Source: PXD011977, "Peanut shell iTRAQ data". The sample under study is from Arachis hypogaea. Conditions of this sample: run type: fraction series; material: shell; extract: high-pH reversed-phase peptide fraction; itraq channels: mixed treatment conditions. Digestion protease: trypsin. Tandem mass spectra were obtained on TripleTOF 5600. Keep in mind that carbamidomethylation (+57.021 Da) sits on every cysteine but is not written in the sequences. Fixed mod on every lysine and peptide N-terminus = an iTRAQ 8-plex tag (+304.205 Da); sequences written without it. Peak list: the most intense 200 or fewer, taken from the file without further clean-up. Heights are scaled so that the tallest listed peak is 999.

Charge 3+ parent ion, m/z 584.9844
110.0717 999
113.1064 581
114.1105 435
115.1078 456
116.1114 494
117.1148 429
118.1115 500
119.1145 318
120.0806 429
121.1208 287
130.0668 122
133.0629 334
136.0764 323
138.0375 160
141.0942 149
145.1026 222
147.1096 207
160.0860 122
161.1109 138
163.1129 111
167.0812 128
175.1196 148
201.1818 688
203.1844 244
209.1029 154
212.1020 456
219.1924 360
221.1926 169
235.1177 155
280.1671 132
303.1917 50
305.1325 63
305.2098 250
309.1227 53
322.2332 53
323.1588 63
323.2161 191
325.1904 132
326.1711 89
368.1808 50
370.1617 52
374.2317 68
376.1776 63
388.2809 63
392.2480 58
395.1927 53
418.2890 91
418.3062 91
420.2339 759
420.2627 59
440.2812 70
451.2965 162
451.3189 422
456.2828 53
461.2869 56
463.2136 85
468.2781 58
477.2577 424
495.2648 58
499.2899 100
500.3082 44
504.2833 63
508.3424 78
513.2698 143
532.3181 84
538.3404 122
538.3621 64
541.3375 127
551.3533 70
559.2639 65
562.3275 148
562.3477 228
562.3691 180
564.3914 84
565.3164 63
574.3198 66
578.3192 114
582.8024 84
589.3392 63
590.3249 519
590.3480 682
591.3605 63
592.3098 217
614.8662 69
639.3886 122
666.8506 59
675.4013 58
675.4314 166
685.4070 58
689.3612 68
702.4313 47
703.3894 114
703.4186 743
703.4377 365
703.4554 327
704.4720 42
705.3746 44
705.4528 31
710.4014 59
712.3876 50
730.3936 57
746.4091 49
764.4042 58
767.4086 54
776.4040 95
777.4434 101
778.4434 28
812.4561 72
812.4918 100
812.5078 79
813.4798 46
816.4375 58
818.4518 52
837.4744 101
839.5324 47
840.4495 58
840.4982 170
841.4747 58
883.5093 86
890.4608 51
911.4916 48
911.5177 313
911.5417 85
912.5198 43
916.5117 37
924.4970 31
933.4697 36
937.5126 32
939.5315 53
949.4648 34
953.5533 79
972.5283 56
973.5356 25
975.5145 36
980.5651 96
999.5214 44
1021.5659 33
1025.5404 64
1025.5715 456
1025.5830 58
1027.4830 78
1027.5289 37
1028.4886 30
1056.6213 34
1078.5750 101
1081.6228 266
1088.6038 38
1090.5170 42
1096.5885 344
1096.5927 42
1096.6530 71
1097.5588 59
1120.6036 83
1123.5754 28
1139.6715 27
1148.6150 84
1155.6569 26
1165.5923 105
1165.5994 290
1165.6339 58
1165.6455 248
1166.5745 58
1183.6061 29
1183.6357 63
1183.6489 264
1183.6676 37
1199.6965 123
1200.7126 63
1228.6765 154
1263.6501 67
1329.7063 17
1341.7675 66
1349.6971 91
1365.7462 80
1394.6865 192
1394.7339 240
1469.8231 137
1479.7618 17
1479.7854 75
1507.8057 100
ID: DGLLHANASPNLLN
Posterior probability: 0.99
PTMs: only the fixed ones
Formula: C69[13C]7H125N22[15N]O24
Calculated mass: 1751.9473 Da
Precursor error: -9.1 ppm
Taxon: Arachis hypogaea
Precursor neutral mass: 1751.931 Da
Assigned peaks: 110.0717 (imm. H), 420.2339 (b1+), 590.3480 (b3+), 113.1064 (reporter), 118.1115 (reporter), 116.1114 (reporter), 115.1078 (reporter), 1025.5715 (b7+), 114.1105 (reporter), 117.1148 (reporter), 477.2577 (b2+), 703.4377 (b4+), 1096.5885 (b8+), 133.0629 (y1+), 119.1145 (reporter), 911.5177 (b6+), 121.1208 (reporter), 1183.6489 (b9+), 1165.6455 (b9-H2O+), 1394.7339 (b11+), 562.3477 (a3+), 840.4982 (b5+), 675.4314 (a4+), 325.1904 (internal-PNL), 1078.5750 (b8-H2O+), 812.4918 (a5+), 1507.8057 (b12+), 689.3612 (b11-NH3++), 1263.6501 (b10-NH3+), 504.2833 (b7-H2O++), 392.2480 (a1+), 685.4070 (b4-H2O+), 912.5198 (b6+ isotope)